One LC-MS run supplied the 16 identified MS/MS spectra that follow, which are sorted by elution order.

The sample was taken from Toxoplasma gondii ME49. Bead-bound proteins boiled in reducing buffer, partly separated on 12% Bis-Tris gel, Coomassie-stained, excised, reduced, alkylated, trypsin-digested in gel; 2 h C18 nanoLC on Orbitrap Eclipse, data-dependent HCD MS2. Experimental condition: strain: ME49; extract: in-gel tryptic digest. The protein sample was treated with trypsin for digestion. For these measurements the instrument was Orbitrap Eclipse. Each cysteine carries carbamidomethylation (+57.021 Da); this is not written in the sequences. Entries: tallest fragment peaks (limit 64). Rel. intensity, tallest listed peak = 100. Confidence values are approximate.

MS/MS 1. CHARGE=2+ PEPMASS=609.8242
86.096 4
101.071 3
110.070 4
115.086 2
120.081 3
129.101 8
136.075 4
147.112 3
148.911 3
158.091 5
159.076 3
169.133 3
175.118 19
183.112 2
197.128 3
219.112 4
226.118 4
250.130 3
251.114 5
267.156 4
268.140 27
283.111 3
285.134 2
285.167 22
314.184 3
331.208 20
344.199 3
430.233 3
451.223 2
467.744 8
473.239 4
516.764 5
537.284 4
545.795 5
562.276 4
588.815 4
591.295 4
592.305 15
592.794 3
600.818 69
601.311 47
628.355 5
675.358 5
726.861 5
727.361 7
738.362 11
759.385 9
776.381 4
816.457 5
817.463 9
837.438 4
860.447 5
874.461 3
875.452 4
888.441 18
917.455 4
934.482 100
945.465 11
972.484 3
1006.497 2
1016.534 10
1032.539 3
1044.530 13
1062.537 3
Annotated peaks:
175.118 → y1 +R
331.208 → y3 +GV
591.295 → y5 +ME
738.362 → y6 +F
837.438 → y7 +V
934.482 → y8 +P
467.744 → y8²⁺
545.795 → y9²⁺ +R
285.167 → b2 +QR
628.355 → b5 +PVF
888.441 → b7 +ME
945.465 → b8 +G
473.239 → b8²⁺
1044.530 → b9 +V
158.091 → y1-NH3
314.184 → y3-NH3
917.455 → y8-NH3
537.284 → y9-NH3²⁺
267.156 → b2-H2O
268.140 → b2-NH3
101.071 → a1
860.447 → a7
1016.534 → a9
600.818 → prec-H2O²⁺
601.311 → prec-NH3²⁺
169.133 → int(PV-CO)
197.128 → int(PV)
344.199 → int(PVF)
120.081 → imm. F
Possible sequences:
1. QRPVFMEGVR (near certain, 99%)
Matched intensity: 74%
Bond coverage: 8 of 9

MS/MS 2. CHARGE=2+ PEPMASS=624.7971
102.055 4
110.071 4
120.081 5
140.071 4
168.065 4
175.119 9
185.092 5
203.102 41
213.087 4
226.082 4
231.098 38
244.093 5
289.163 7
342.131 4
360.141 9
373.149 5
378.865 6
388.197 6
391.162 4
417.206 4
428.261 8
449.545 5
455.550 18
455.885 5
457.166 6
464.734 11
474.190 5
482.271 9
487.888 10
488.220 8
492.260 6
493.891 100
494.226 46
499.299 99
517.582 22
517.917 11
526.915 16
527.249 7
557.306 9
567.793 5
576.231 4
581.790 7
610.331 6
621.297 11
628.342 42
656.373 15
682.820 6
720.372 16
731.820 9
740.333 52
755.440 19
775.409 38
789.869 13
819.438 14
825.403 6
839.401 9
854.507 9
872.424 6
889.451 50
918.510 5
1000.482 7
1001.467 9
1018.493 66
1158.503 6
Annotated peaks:
175.119 → y1 +R
289.163 → y2 +N
499.299 → y4 +PI
628.342 → y5 +E
775.409 → y6 +F
889.451 → y7 +N
1018.493 → y8 +E
231.098 → b2 +TE
360.141 → b3 +E
482.271 → y4-NH3
610.331 → y5-H2O
872.424 → y7-NH3
1000.482 → y8-H2O
1001.467 → y8-NH3
213.087 → b2-H2O
342.131 → b3-H2O
203.102 → a2
226.082 → int(EN-H2O)
244.093 → int(EN)
373.149 → int(ENF-H2O)
391.162 → int(ENF)
102.055 → imm. E
120.081 → imm. F
Possible sequences:
1. TEENFEPINR (near certain, 99%)
Matched intensity: 47%
Bond coverage: 7 of 9
Protein: DNA topoisomerase I (TGME49_234360, S8F040)
Residues: 219-228

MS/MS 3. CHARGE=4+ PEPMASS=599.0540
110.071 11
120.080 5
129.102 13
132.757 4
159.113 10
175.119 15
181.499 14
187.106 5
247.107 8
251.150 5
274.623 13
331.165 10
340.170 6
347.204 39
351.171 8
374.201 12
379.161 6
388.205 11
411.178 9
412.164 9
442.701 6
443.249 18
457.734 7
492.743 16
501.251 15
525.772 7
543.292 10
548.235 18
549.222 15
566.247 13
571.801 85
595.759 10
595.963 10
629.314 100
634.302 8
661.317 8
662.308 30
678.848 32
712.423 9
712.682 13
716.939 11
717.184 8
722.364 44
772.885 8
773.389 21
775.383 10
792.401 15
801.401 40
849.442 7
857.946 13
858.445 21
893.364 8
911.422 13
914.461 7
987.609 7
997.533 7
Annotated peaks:
175.119 → y1 +R
347.204 → y3 +AT
443.249 → y8²⁺
543.292 → y10²⁺ +AE
571.801 → y11²⁺ +G
629.314 → y12²⁺ +D
678.848 → y13²⁺ +V
722.364 → y14²⁺ +S
772.885 → y15²⁺ +T
801.401 → y16²⁺ +G
857.946 → y17²⁺ +L
566.247 → b4
340.170 → b5²⁺ +L
849.442 → b7 +LG
411.178 → b3-H2O
412.164 → b3-NH3
548.235 → b4-H2O
549.222 → b4-NH3
274.623 → b4-H2O²⁺
661.317 → b5-H2O
662.308 → b5-NH3
331.165 → b5-H2O²⁺
775.383 → b6-NH3
159.113 → int(SV-CO)
187.106 → int(SV)
251.150 → int(HL)
110.071 → imm. H
858.445 → y17²⁺ 13C
Possible sequences:
1. QYHHLLGTSVDGAEVRPADATR (near certain, 99%)
Matched intensity: 69%
Bond coverage: 12 of 21
Protein: Synaptobrevin protein (TGME49_248100, S8G0D6)
Residues: 126-147

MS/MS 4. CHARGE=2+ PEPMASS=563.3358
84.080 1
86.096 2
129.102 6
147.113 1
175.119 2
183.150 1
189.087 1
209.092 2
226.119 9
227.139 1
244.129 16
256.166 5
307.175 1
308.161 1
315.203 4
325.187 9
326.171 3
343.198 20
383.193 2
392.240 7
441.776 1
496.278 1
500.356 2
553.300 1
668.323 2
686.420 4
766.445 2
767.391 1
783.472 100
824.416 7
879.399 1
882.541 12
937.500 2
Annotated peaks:
175.119 → y1 +R
500.356 → y4 +VII
315.203 → y5²⁺ +E
686.420 → y6 +G
783.472 → y7 +P
392.240 → y7²⁺
882.541 → y8 +V
441.776 → y8²⁺
244.129 → b2 +DK
343.198 → b3 +V
766.445 → y7-NH3
226.119 → b2-H2O
325.187 → b3-H2O
326.171 → b3-NH3
383.193 → int(VPGE)
496.278 → int(PGEVI)
84.080 → imm. K-NH3
86.096 → imm. L/I
Possible sequences:
1. DKVPGEVIIR (near certain, 99%)
Matched intensity: 85%
Bond coverage: 6 of 9
Protein: Rhoptry protein ROP7 (ROP7, A0A125YN32)
Residues: 198-207

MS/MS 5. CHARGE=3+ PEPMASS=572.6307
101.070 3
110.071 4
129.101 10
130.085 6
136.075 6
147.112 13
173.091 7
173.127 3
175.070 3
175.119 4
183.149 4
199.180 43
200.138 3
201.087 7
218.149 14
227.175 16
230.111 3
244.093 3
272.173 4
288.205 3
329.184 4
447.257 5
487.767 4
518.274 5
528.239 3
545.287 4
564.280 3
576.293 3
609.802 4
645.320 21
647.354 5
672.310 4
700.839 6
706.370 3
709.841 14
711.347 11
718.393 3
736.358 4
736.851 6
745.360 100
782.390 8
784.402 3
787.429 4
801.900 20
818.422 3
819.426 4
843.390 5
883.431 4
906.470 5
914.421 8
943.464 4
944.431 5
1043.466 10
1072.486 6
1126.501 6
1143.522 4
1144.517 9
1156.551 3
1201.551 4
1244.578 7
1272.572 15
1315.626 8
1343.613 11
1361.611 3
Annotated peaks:
147.112 → y1 +K
218.149 → y2 +A
447.257 → y4 +TQ
576.293 → y5 +E
818.422 → y7 +LE
487.767 → y8²⁺ +R
609.802 → y10²⁺ +ED
645.320 → y11²⁺ +A
709.841 → y12²⁺ +E
745.360 → y13²⁺ +A
801.900 → y14²⁺ +L
227.175 → b2 +LL
129.101 → y1-H2O
130.085 → y1-NH3
200.138 → y2-H2O
329.184 → y3-NH3
700.839 → y12-H2O²⁺
736.358 → y13-H2O²⁺
736.851 → y13-NH3²⁺
199.180 → a2
173.091 → int(AE-CO)
201.087 → int(AE)
230.111 → int(TQ)
101.070 → imm. Q
Possible sequences:
1. LLAEAEDRLEETQAK (near certain, 99%)
Matched intensity: 60%
Bond coverage: 11 of 14
Protein: Uncharacterized protein (TGME49_265840, S8G7H9)
Residues: 772-786

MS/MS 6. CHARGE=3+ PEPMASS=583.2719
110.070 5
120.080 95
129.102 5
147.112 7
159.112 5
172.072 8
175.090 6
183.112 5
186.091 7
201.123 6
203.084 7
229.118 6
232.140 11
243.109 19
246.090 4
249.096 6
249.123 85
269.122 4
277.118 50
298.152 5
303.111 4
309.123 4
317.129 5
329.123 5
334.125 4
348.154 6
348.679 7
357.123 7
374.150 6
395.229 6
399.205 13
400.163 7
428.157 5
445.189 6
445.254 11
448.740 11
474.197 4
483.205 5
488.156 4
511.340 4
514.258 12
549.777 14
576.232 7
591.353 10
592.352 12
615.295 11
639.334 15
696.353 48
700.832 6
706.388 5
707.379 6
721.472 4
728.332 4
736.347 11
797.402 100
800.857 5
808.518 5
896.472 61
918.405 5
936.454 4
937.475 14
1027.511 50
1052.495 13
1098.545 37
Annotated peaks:
232.140 → y2 +GR
445.254 → y4 +NV
639.334 → y6 +GH
696.353 → y7 +G
348.679 → y7²⁺
797.402 → y8 +T
399.205 → y8²⁺
896.472 → y9 +V
448.740 → y9²⁺
1027.511 → y10 +M
514.258 → y10²⁺
1098.545 → y11 +A
549.777 → y11²⁺
615.295 → y12²⁺ +M
700.832 → y14²⁺ +GN
736.347 → y15²⁺ +A
277.118 → b2 +FE
348.154 → b3 +A
249.123 → a2
172.072 → int(GN)
175.090 → int(MA-CO)
183.112 → int(VT-H2O)
201.123 → int(VT)
203.084 → int(MA)
243.109 → int(AGN)
246.090 → int(NM)
303.111 → int(GNM)
317.129 → int(NMA)
334.125 → int(MAM)
374.150 → int(AGNM)
110.070 → imm. H
120.080 → imm. F
Possible sequences:
1. FEAGNMAMVTGGHNVGR (near certain, 99%)
Matched intensity: 79%
Bond coverage: 11 of 16
Protein: Ribosomal protein RPS4 (RPS4, A0A125YYJ1)
Residues: 224-240

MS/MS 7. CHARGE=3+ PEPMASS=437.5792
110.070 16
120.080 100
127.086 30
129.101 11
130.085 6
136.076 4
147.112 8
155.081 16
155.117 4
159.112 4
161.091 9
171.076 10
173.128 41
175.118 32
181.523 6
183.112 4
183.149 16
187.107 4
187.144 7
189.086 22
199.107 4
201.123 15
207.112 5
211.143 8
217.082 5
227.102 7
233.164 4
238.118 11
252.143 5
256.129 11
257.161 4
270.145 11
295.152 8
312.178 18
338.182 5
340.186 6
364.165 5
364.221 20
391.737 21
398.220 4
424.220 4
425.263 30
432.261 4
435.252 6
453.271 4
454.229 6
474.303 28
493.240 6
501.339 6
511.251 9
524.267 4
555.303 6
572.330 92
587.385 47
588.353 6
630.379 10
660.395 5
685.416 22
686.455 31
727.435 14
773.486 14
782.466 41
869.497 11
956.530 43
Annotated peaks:
175.118 → y1 +R
312.178 → y2 +H
425.263 → y3 +L
572.330 → y4 +F
685.416 → y5 +I
782.466 → y6 +P
391.737 → y6²⁺
869.497 → y7 +S
435.252 → y7²⁺
956.530 → y8 +S
155.081 → b2 +GP
256.129 → b3 +T
295.152 → y2-NH3
555.303 → y4-NH3
238.118 → b3-H2O
424.220 → b5-H2O
511.251 → b6-H2O
127.086 → a2
159.112 → int(VS-CO)
173.128 → int(TV-CO)
183.112 → int(TV-H2O)
183.149 → int(PI-CO)
187.107 → int(VS)
199.107 → int(PT)
201.123 → int(TV)
211.143 → int(PI)
398.220 → int(FLH)
110.070 → imm. H
120.080 → imm. F
Possible sequences:
1. GPTVSSPIFLHR (near certain, 99%)
Matched intensity: 64%
Bond coverage: 10 of 11
Protein: Peptidase, M28 family protein (TGME49_225850, S8F0T7)
Residues: 1346-1357

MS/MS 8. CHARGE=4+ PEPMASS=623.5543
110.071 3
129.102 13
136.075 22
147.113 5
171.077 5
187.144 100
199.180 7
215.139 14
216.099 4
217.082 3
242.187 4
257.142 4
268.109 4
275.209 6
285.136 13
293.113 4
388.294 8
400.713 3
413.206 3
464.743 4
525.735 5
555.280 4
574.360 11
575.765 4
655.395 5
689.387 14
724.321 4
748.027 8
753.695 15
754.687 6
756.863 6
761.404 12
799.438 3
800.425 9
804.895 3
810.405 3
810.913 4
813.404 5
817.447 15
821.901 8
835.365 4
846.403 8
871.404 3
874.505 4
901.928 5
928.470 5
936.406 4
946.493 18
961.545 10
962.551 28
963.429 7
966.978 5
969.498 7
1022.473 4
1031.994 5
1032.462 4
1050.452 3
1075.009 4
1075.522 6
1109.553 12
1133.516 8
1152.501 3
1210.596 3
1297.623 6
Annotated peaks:
147.113 → y1 +K
275.209 → y2 +K
388.294 → y3 +L
574.360 → y5 +AD
689.387 → y6 +D
817.447 → y7 +Q
946.493 → y8 +E
1109.553 → y9 +Y
555.280 → y9²⁺
1210.596 → y10 +T
1297.623 → y11 +S
846.403 → y14²⁺ +HEQ
966.978 → y16²⁺ +IQ
1075.009 → y18²⁺ +SE
215.139 → b2 +TI
800.425 → b7
901.928 → b15²⁺
129.102 → y1-H2O
799.438 → y7-H2O
400.713 → y7-NH3²⁺
928.470 → y8-H2O
464.743 → y8-H2O²⁺
1022.473 → y17-H2O²⁺
413.206 → b4-NH3
187.144 → a2
216.099 → int(QS)
217.082 → int(SE)
242.187 → int(LK)
293.113 → int(YE)
110.071 → imm. H
136.075 → imm. Y
Possible sequences:
1. TIQSEIQHEQSTYEQDADLKK (near certain, 99%)
Matched intensity: 60%
Bond coverage: 14 of 20
Protein: Glycoprotein (TGME49_214790, A0A125YXQ7)
Residues: 103-123

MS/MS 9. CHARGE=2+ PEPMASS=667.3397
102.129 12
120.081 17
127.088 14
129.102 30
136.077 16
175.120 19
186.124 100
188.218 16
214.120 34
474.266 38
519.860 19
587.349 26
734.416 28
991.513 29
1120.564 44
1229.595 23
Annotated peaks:
474.266 → y5
587.349 → y6 +L
734.416 → y7 +F
991.513 → y9 +EQ
1120.564 → y10 +E
214.120 → b2 +NV
129.102 → y1-H2O
186.124 → a2
120.081 → imm. F
Possible sequences:
1. NVEEQFLAQAGK (very likely, 90%)
Matched intensity: 74%
Bond coverage: 5 of 11
Protein: B-box zinc finger domain-containing protein (TGME49_242320, A0A125YZK2)
Residues: 968-979

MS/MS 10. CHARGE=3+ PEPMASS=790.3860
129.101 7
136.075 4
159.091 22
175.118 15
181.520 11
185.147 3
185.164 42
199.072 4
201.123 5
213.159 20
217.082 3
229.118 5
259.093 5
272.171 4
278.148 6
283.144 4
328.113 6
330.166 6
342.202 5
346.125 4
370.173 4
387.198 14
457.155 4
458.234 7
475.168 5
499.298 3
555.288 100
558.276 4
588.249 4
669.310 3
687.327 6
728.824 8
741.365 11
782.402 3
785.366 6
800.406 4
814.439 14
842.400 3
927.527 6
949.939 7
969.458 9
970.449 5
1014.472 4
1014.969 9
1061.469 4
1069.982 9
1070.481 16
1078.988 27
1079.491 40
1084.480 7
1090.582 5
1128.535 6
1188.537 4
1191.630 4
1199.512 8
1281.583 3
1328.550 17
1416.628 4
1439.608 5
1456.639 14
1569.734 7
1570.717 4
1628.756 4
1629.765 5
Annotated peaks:
175.118 → y1 +R
387.198 → y3 +PD
458.234 → y4 +A
555.288 → y5 +P
278.148 → y5²⁺
741.365 → y6 +W
969.458 → y8 +NN
1084.480 → y9 +D
1199.512 → y10 +D
1328.550 → y11 +E
1456.639 → y12 +K
728.824 → y12²⁺
1569.734 → y13 +I
785.366 → y13²⁺
949.939 → y16²⁺ +SEI
1014.472 → y17²⁺ +E
1078.988 → y18²⁺ +E
1128.535 → y19²⁺ +V
213.159 → b2 +IV
342.202 → b3 +E
558.276 → b5 +ES
687.327 → b6 +E
800.406 → b7 +I
1628.756 → b14
370.173 → y3-NH3
1439.608 → y12-NH3
1069.982 → y18-H2O²⁺
1070.481 → y18-NH3²⁺
669.310 → b6-H2O
782.402 → b7-H2O
185.164 → a2
199.072 → int(ES-H2O)
201.123 → int(VE-CO)
217.082 → int(ES)
229.118 → int(VE)
259.093 → int(EE)
328.113 → int(EES-H2O)
330.166 → int(SEI)
346.125 → int(EES)
475.168 → int(EESE)
159.091 → imm. W
1079.491 → y18²⁺ 13C
1629.765 → b14 13C
Possible sequences:
1. IVEESEIIKEDDNNWPAPDR (very likely, 90%)
Matched intensity: 82%
Bond coverage: 17 of 19
Protein: Mago nashi family protein 2, putative (TGME49_267420, S8EYX3)
Residues: 119-138

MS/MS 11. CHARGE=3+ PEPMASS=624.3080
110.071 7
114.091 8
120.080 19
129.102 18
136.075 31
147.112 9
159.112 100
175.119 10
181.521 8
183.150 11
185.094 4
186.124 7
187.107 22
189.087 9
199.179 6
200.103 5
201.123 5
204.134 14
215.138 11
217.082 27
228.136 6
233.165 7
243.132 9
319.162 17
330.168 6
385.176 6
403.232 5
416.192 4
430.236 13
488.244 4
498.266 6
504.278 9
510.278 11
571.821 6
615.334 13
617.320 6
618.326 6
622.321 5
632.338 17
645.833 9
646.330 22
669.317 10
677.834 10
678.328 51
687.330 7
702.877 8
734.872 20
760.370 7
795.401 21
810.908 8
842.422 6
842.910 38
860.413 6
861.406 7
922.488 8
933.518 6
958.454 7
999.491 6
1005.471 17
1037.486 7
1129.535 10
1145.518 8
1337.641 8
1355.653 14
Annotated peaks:
175.119 → y1 +R
403.232 → y3 +VE
504.278 → y4 +T
632.338 → y5 +Q
795.401 → y6 +Y
958.454 → y7 +Y
1129.535 → y9 +GN
687.330 → y11²⁺ +PF
200.103 → b2 +AQ
385.176 → b4 +AN
498.266 → b5 +L
1355.653 → y11-H2O
678.328 → y11-H2O²⁺
734.872 → y12-H2O²⁺
330.168 → int(TVE)
416.192 → int(PFGN)
120.080 → imm. F
136.075 → imm. Y
Possible sequences:
1. AQANLPFGNYYQTVER (near certain, 99%)
Matched intensity: 31%
Bond coverage: 10 of 15
Protein: Pumilio-family RNA binding repeat-containing protein (TGME49_260600, S8F7J5)
Residues: 1034-1049

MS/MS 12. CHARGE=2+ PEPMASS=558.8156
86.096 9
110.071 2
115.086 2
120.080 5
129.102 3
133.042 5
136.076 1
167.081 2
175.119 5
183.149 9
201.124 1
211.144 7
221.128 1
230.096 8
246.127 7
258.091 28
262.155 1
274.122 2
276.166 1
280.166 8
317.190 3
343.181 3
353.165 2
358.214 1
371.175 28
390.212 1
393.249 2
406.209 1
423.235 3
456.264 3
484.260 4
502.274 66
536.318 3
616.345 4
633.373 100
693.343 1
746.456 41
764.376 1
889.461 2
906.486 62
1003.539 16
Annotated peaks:
175.119 → y1 +R
276.166 → y2 +T
423.235 → y3 +F
536.318 → y4 +L
633.373 → y5 +P
317.190 → y5²⁺
746.456 → y6 +L
906.486 → y7 +C
1003.539 → y8 +P
502.274 → y8²⁺
211.144 → b2 +LP
371.175 → b3 +C
484.260 → b4 +L
406.209 → y3-NH3
616.345 → y5-NH3
889.461 → y7-NH3
353.165 → b3-H2O
183.149 → a2
343.181 → a3
456.264 → a4
230.096 → int(PC-CO)
246.127 → int(CL-CO)
258.091 → int(PC)
274.122 → int(CL)
358.214 → int(PLF)
86.096 → imm. L/I
120.080 → imm. F
133.042 → imm. C(cam)
Possible sequences:
1. LPCLPLFTR (near certain, 99%)
Matched intensity: 94%
Bond coverage: 8 of 8
Protein: Bacterial surface antigen (D15) domain-containing protein (TGME49_205570, A0A125YGM2)
Residues: 173-181

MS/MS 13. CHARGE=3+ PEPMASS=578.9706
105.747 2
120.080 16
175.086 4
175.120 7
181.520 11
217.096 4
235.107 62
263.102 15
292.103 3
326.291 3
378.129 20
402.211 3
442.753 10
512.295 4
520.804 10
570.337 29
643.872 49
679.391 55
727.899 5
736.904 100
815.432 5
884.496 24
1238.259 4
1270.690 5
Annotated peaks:
175.120 → y1 +R
884.496 → y8
442.753 → y8²⁺
520.804 → y9²⁺ +R
570.337 → y10²⁺ +V
643.872 → y11²⁺ +F
679.391 → y12²⁺ +A
736.904 → y13²⁺ +D
263.102 → b2 +DF
378.129 → b3 +D
402.211 → y3-NH3
512.295 → y9-NH3²⁺
727.899 → y13-H2O²⁺
235.107 → a2
120.080 → imm. F
Possible sequences:
1. DFDAFVRPPGLTPFR (near certain, 99%)
Matched intensity: 91%
Bond coverage: 7 of 14
Protein: AP2 domain transcription factor AP2XII-1 (AP2XII1, S8EQW3)
Residues: 413-427

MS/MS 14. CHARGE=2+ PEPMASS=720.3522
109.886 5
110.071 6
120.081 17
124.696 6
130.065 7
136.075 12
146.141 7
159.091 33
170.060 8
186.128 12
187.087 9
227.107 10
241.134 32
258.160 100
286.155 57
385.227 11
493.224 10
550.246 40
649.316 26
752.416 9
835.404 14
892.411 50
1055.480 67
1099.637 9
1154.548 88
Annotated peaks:
493.224 → y3 +CWK
550.246 → y4 +G
649.316 → y5 +V
835.404 → y6 +W
892.411 → y7 +G
1055.480 → y8 +Y
1154.548 → y9 +V
286.155 → b2 +WV
385.227 → b3 +V
258.160 → a2
136.075 → imm. Y
159.091 → imm. W
Possible sequences:
1. WVVYGWVGCWK (near certain, 99%)
Matched intensity: 79%
Bond coverage: 7 of 10
Protein: Uncharacterized protein (TGME49_232130, A0A125YLA3)
Residues: 393-403

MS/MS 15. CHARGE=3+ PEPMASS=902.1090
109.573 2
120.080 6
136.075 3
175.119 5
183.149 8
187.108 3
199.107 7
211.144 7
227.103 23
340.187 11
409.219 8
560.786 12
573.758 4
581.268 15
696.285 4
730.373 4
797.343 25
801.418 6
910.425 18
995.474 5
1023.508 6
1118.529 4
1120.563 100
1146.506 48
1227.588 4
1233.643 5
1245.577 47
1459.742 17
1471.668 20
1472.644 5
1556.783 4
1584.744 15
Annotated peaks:
175.119 → y1 +R
409.219 → y3 +FS
581.268 → y5 +GD
797.343 → y7 +TD
910.425 → y8 +I
1023.508 → y9 +L
1120.563 → y10 +P
560.786 → y10²⁺
1233.643 → y11 +I
1459.742 → y13 +PE
730.373 → y13²⁺
801.418 → b7
1146.506 → b10 +DDD
573.758 → b10²⁺
1245.577 → b11 +V
1471.668 → b13 +PE
1584.744 → b14 +I
183.149 → int(IP-CO)
199.107 → int(PT)
211.144 → int(IP)
227.103 → int(PE)
340.187 → int(PEI)
120.080 → imm. F
Possible sequences:
1. LRAPTFDDDDVPEIPLITDGDFSR (near certain, 99%)
Matched intensity: 92%
Bond coverage: 11 of 23
Protein: Zinc knuckle protein (TGME49_248940, A0A125YP15)
Residues: 52-75

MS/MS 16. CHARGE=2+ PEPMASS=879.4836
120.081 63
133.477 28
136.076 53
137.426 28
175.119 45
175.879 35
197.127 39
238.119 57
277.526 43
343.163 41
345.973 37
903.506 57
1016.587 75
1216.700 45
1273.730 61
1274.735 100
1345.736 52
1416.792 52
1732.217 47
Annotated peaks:
175.119 → y1 +R
903.506 → y8
1016.587 → y9 +I
1216.700 → y11 +SI
1273.730 → y12 +G
343.163 → b3 +IND
Possible sequences:
1. INDAAGSIILQTMAALR (very likely, 90%)
Matched intensity: 34%
Bond coverage: 6 of 16
Protein: Uncharacterized protein (TGME49_309600, A0A125YR84)
Residues: 391-407